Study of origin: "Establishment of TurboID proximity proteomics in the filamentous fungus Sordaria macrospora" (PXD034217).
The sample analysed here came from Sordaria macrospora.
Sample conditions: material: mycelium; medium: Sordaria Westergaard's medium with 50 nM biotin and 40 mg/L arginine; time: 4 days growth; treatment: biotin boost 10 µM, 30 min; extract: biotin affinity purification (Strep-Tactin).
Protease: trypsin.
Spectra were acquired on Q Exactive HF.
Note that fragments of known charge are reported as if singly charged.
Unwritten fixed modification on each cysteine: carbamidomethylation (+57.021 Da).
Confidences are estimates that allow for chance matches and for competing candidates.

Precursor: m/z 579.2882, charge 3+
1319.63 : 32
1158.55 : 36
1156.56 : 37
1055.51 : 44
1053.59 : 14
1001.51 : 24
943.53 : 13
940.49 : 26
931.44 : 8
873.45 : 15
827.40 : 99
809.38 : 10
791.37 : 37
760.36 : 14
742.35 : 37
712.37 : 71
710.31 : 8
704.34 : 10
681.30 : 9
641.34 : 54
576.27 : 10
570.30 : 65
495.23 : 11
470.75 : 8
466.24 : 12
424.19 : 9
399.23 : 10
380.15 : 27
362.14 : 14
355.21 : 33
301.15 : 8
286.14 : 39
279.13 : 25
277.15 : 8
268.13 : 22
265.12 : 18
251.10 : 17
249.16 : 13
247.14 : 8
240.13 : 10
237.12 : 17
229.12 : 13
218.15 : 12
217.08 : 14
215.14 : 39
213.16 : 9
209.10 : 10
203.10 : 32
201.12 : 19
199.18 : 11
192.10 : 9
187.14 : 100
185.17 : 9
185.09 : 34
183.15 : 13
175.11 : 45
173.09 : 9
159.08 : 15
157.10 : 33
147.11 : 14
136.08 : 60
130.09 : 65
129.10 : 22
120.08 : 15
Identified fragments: 147.11 [y1 +K], 218.15 [y2 +A], 355.21 [y3 +H], 570.30 [y5 +SQ], 641.34 [y6 +A], 712.37 [y7 +A], 827.40 [y8 +D], 940.49 [y9 +I], 470.75 [y9++], 1055.51 [y10 +D], 1156.56 [y11 +T], 1319.63 [y12 +Y], 203.10 [b2 +TT], 129.10 [y1-H2O], 130.09 [y1-NH3], 201.12 [y2-NH3], 466.24 [y4-NH3], 185.09 [b2-H2O], 286.14 [b3-H2O], 399.23 [b4-H2O], 175.11 [a2], 159.08 [internal AS], 187.14 [internal TL-CO], 209.10 [internal HA], 215.14 [internal TL], 217.08 [internal TD], 229.12 [internal DI], 237.12 [internal YT-CO], 249.16 [internal LY-CO], 265.12 [internal YT], 277.15 [internal LY], 362.14 [internal YTD-H2O], 380.15 [internal YTD], 424.19 [internal ASQH], 136.08 [imm. Y]
Peptide call: TTTLYTDIDAASQHAK
Estimated confidence: 99%
Other possibilities: none in contention
Modifications: none; Precursor mass error: +0.2 ppm; Matched intensity: 71%; Bond coverage: 12 of 15; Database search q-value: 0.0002; Organism: Sordaria macrospora; Precursor neutral mass: 1734.843 Da; Order not shown by the fragments: T3-L4, S12-Q13